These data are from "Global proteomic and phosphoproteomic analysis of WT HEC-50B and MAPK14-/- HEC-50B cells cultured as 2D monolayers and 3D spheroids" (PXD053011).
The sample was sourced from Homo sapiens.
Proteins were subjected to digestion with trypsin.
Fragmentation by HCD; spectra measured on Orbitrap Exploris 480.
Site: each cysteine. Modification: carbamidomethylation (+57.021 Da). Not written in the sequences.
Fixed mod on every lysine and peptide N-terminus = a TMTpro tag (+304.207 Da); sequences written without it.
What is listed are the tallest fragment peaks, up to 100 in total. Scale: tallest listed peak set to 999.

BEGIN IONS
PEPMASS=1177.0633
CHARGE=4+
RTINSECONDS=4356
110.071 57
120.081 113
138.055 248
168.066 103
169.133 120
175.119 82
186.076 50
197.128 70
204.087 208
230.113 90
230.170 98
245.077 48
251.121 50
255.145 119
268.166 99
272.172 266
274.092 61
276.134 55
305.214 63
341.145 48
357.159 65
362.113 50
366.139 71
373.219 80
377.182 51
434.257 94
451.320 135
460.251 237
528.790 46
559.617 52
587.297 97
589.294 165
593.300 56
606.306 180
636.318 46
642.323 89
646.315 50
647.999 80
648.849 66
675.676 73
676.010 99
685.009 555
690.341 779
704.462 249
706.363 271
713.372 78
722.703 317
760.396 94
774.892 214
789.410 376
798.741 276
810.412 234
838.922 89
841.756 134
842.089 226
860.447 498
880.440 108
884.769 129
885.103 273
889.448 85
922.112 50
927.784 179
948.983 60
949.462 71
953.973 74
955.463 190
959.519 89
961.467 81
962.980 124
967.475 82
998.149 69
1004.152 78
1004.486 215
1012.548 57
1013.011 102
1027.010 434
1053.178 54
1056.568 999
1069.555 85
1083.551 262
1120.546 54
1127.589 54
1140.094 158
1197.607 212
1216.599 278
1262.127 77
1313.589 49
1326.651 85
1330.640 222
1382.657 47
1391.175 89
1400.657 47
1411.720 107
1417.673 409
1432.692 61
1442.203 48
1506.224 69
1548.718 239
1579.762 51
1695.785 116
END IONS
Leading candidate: EGDKEEDHAGTFQIIDEEETQFMSNCPVAVTESTPR
Confidence: 99%
Calculated mass: 4704.2093 Da; Precursor mass error: +3.1 ppm; Matched intensity: 80%; Bonds covered: 32 of 35; Protein match: Spondin-1 (SPON1, Q9HCB6); Location: 103-138
Peak annotations:
175.119	y1
272.172	y2
373.219	y3
460.251	y4
589.294	y5
690.341	y6
789.410	y7
860.447	y8
959.519	y9
1056.568	y10
528.790	y10 2+
1216.599	y11
1330.640	y12
1417.673	y13
1548.718	y14
1695.785	y15
434.257	b1
606.306	b3
648.849	b6 2+
1411.720	b7
706.363	b7 2+
774.892	b8 2+
810.412	b9 2+
838.922	b10 2+
559.617	b10 3+
889.448	b11 2+
593.300	b11 3+
962.980	b12 2+
642.323	b12 3+
1027.010	b13 2+
685.009	b13 3+
1083.551	b14 2+
722.703	b14 3+
1140.094	b15 2+
760.396	b15 3+
1197.607	b16 2+
798.741	b16 3+
1262.127	b17 2+
841.756	b17 3+
1326.651	b18 2+
884.769	b18 3+
1391.175	b19 2+
927.784	b19 3+
961.467	b20 3+
1004.152	b21 3+
1053.178	b22 3+
255.145	y2-NH3
1400.657	y13-NH3
880.440	b11-H2O 2+
953.973	b12-H2O 2+
1382.657	b19-NH3 2+
1432.692	b20-H2O 2+
169.133	internal-PV-CO
197.128	internal-PV
230.113	internal-TQ
245.077	internal-ED
268.166	internal-PVA
276.134	internal-FQ
357.159	internal-CPV
362.113	internal-SNC
377.182	internal-TFQ
110.071	imm(H)
120.081	imm(F)
305.214	tag ion
842.089	b17 3+ isotope
885.103	b18 3+ isotope
1004.486	b21 3+ isotope